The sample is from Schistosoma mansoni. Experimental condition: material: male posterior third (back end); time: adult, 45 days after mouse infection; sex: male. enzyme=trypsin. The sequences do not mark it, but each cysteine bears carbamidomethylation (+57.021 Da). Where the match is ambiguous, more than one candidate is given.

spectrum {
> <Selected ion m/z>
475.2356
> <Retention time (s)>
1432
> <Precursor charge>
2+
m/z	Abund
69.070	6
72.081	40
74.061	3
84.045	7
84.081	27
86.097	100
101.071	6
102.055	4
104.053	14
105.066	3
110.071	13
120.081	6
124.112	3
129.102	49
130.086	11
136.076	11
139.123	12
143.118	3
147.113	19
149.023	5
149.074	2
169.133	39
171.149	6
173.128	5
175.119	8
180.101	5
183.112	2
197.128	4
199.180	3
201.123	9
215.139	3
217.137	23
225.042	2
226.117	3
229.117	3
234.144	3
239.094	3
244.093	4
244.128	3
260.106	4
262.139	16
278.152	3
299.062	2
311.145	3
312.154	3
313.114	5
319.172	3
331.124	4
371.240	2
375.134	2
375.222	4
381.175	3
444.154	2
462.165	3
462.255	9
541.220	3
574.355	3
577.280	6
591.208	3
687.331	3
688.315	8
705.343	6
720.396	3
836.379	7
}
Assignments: 84.045: immonium Q-NH3, 84.081: immonium K-NH3, 86.097: immonium L/I, 101.071: immonium Q, 104.053: immonium M, 129.102: y1-H2O, 130.086: y1-NH3, 147.113: y1, 217.137: a2, 244.128: y2-H2O, 262.139: y2, 313.114: int(QDS-H2O), 331.124: int(QDS), 375.134: int(MQD), 375.222: y3, 462.165: int(MQDS), 462.255: y4, 577.280: y5, 687.331: y6-H2O, 688.315: y6-NH3, 705.343: y6, 836.379: y7
Peptide: IMQDSIDK (99%)
Calculated mass: 948.4586 Da
Precursor mass error: -2.1 ppm
Bonds covered: 7 of 7
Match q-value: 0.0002
Species: Schistosoma mansoni
Measured neutral mass: 948.457 Da